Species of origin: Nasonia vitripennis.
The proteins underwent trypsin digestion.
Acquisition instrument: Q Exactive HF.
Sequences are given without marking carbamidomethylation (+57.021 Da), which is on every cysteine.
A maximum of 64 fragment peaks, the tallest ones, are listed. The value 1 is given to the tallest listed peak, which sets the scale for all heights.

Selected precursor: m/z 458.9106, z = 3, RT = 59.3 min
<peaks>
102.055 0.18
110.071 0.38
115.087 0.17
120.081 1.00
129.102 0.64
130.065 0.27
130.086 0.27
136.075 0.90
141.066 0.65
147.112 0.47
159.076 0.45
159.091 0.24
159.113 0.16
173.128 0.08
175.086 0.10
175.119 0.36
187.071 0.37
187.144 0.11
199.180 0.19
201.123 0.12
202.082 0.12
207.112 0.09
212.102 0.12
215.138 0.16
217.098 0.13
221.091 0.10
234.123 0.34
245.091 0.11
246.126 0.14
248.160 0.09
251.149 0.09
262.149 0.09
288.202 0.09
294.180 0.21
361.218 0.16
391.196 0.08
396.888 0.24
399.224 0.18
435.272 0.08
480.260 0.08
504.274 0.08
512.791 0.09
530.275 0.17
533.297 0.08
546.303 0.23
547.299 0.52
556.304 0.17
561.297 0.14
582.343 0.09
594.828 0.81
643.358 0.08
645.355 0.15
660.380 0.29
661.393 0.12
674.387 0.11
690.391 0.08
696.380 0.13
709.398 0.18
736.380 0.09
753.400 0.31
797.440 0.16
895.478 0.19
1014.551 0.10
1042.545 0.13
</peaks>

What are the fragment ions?
102.055 imm. E
120.081 imm. F
129.102 y1-H2O
130.086 y1-NH3
147.112 y1
159.076 a2
159.091 imm. W
187.071 b2
294.180 y2
396.888 y9+++
480.260 y3
546.303 y8++
594.828 y9++
709.398 internal PNLRVE

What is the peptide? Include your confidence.
* ADPNLRVEWFK | 0.99